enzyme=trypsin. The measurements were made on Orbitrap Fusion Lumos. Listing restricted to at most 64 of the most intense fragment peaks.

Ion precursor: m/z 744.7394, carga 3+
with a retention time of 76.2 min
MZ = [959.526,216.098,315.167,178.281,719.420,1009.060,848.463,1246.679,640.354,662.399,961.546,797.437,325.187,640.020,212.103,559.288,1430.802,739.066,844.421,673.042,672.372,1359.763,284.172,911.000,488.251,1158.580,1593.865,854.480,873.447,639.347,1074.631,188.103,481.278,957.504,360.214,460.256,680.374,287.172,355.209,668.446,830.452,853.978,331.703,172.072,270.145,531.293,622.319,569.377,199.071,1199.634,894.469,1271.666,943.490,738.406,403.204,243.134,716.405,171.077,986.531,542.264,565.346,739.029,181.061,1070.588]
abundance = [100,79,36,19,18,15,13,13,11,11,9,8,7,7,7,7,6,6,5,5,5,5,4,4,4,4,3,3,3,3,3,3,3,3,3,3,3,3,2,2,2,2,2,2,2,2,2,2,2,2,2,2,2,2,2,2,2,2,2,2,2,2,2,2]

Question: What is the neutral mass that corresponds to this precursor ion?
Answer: 2231.196 Da, where the mass equals 3 times (m/z − 1.00728).

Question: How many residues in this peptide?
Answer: The peptide is 21 residues long.

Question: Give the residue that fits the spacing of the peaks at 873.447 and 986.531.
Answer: Gap of 113.084 observed, consistent with residue mass 113.084 for leucine or isoleucine (L/I).

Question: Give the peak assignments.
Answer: {"188.10": "a2", "199.07": "b2-NH3", "212.10": "internal PN", "216.10": "b2", "243.13": "internal IE", "284.17": "y2", "287.17": "a3", "315.17": "b3", "325.19": "internal PNI", "331.70": "y6++", "355.21": "y3", "360.21": "y7++", "481.28": "y9++", "488.25": "internal PNIY", "559.29": "internal PNIYA", "565.35": "y5", "622.32": "b6-NH3", "639.35": "b6", "640.02": "y18+++", "640.35": "y18+++ iso1", "662.40": "y6", "672.37": "internal PNIYAI", "673.04": "y19+++", "719.42": "y7", "739.07": "precursor-NH3+++", "797.44": "y15++", "830.45": "y8-H2O", "848.46": "y8", "853.98": "y16++", "854.48": "y16++ iso1", "873.45": "b8", "911.00": "y17++", "959.53": "y18++", "961.55": "y9", "986.53": "b9", "1009.06": "y19++", "1074.63": "y10", "1158.58": "b11", "1246.68": "y12", "1271.67": "b12", "1359.76": "y13", "1430.80": "y14", "1593.87": "y15"}

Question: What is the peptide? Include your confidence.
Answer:
* TNVPNIYAIGDIIEGPPLAHK: almost certain